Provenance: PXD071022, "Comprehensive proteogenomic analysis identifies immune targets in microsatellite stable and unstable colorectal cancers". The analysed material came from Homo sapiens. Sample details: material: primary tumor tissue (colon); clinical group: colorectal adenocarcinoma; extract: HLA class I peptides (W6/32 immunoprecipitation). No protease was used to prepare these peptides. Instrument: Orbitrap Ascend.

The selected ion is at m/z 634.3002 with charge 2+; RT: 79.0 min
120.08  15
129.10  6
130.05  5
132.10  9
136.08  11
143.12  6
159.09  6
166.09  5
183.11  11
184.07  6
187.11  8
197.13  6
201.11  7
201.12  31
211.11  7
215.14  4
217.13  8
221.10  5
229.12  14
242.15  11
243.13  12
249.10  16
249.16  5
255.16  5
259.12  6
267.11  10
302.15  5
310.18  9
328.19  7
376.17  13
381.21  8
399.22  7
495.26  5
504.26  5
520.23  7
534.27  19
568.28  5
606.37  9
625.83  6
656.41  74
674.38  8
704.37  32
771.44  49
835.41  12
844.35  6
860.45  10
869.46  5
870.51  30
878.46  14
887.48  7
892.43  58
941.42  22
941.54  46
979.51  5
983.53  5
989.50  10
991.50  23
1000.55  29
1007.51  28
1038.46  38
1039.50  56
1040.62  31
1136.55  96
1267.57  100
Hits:
1) MPFGMGLGNTSR (confident)
Modified residues: none
Chemical formula: C53H86N16O16S2
Share of listed intensity explained: 28%
Protein: Trinucleotide repeat-containing gene 6B protein (TNRC6B, Q9UPQ9)
Location: 394-405
Protein's organism: Homo sapiens
Observed mass: 1266.586 Da
Order not fixed by the main ion series: G6-L7, G8-R12
Marked peaks:
120.08  15 Imm-F
129.10  6 unassigned
130.05  5 unassigned
132.10  9 unassigned
136.08  11 unassigned
143.12  6 unassigned
159.09  6 unassigned
166.09  5 unassigned
183.11  11 unassigned
184.07  6 unassigned
187.11  8 unassigned
197.13  6 unassigned
201.11  7 a2
201.12  31 unassigned
211.11  7 unassigned
215.14  4 unassigned
217.13  8 unassigned
221.10  5 unassigned
229.12  14 unassigned
242.15  11 unassigned
243.13  12 unassigned
249.10  16 unassigned
249.16  5 unassigned
255.16  5 unassigned
259.12  6 unassigned
267.11  10 unassigned
302.15  5 internal PFG
310.18  9 unassigned
328.19  7 unassigned
376.17  13 b3
381.21  8 unassigned
399.22  7 unassigned
495.26  5 unassigned
504.26  5 unassigned
520.23  7 unassigned
534.27  19 y5
568.28  5 unassigned
606.37  9 unassigned
625.83  6 unassigned
656.41  74 unassigned
674.38  8 unassigned
704.37  32 y7
771.44  49 unassigned
835.41  12 y8
844.35  6 unassigned
860.45  10 unassigned
869.46  5 unassigned
870.51  30 unassigned
878.46  14 unassigned
887.48  7 unassigned
892.43  58 y9
941.42  22 unassigned
941.54  46 unassigned
979.51  5 unassigned
983.53  5 unassigned
989.50  10 unassigned
991.50  23 unassigned
1000.55  29 unassigned
1007.51  28 unassigned
1038.46  38 unassigned
1039.50  56 y10
1040.62  31 unassigned
1136.55  96 y11
1267.57  100 unassigned
Probable co-eluting peptide: EHIRVGWEQL (2+, m/z 633.83): y1 = 132.10; b2 = 267.11; b7 = 878.46; y7 = 887.48; y8 = 1000.55; b8 = 1007.51